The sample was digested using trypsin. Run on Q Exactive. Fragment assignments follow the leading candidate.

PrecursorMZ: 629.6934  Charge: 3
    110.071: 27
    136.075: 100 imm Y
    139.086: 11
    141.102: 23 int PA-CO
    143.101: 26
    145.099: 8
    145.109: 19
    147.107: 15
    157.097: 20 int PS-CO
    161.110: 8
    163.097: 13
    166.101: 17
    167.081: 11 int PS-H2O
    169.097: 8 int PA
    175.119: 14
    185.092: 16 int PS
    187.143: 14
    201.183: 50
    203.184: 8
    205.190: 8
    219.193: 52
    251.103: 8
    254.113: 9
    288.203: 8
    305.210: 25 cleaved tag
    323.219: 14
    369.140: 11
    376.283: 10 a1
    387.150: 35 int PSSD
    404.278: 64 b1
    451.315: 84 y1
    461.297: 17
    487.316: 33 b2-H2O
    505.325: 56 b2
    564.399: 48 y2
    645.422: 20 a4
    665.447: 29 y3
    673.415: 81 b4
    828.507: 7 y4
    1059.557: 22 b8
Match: [+304.2054]-VTPAPSSDYTLK[+304.2054]
Conf.: almost certain
Modifications: an iTRAQ 8-plex tag on the N-terminus and an iTRAQ 8-plex tag on K12 | Precursor mass error: -1.4 ppm | Explained intensity: 66% | Observed mass: 1886.058 Da | Residues whose order the peaks leave open: P3-A4, P5-D8